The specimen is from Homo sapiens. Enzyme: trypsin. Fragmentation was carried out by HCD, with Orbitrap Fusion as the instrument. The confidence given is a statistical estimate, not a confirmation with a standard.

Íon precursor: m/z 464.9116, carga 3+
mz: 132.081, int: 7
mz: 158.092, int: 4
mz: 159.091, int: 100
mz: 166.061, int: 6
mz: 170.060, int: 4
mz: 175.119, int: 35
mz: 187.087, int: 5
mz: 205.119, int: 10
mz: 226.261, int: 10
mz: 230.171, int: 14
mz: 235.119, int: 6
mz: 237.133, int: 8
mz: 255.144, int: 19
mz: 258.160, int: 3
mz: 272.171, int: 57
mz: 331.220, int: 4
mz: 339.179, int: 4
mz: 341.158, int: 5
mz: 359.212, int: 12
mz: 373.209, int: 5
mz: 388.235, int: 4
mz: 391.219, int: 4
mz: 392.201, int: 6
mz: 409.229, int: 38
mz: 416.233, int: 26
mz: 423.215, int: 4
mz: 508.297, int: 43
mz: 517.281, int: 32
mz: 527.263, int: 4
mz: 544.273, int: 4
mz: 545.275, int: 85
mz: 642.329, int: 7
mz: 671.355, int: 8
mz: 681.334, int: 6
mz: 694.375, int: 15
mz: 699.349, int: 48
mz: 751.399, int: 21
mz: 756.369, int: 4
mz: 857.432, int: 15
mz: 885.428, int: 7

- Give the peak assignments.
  {"imm(W)": 159.091, "b3": 545.275, "y2": 272.171, "b5": 699.349, "y4": 508.297, "y3": 409.229, "y1": 175.119, "a3": 517.281, "b2": 416.233, "y6": 751.399, "y2-NH3": 255.144, "y5": 694.375, "a6": 857.432, "whole tag": 230.171, "b1": 359.212, "y3^2": 205.119, "VH internal": 237.133, "a5": 671.355, "b4": 642.329, "b6": 885.428, "HP internal": 235.119, "y3-NH3": 392.201, "b5-H2O": 681.334, "PGW internal": 341.158, "WVH internal": 423.215, "y5-NH3^2": 339.179, "y3-H2O": 391.219, "a2": 388.235, "b3-H2O": 527.263, "a1": 331.220, "y1-NH3": 158.092}

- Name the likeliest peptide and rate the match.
  (+229.16)-EGEPGWVHPR - very strong, 99%

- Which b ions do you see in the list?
  b1, b2, b3, b4, b5 and b6.

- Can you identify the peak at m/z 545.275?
  The m/z 545.275 peak is b3, meaning the first 3 residues (EGE), charge 1+.

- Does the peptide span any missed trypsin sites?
  The peptide contains none.

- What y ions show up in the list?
  y1, y2, y3, y4, y5 and y6.